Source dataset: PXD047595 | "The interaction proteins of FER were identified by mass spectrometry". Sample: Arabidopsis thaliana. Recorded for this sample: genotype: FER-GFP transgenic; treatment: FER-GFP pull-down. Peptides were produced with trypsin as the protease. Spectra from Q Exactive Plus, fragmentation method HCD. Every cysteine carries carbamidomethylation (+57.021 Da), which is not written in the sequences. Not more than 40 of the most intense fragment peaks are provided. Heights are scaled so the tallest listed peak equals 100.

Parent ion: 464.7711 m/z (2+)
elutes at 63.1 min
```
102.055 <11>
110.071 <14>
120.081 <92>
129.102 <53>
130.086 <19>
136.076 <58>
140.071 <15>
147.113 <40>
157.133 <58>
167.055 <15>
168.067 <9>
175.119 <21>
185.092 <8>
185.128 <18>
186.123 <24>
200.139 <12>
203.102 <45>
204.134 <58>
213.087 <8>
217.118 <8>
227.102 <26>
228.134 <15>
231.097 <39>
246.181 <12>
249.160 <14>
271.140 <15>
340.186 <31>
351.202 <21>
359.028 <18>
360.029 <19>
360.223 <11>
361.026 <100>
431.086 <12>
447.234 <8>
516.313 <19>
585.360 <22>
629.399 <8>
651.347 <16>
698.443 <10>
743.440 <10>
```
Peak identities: 102.055 = E immonium, 129.102 = y1-H2O, 130.086 = y1-NH3, 147.113 = y1, 203.102 = a2, 213.087 = b2-H2O, 231.097 = b2, 246.181 = y2, 585.360 = y5, 698.443 = y6
First choice: TELPEIVK (confidence 98%)
Mods: none; Molecular formula: C42H73N9O14; Calculated mass: 927.5277 Da; Backbone bonds with an ion: 4 of 7; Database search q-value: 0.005; Precursor neutral mass: 927.528 Da; Specificity: one end was not made by the enzyme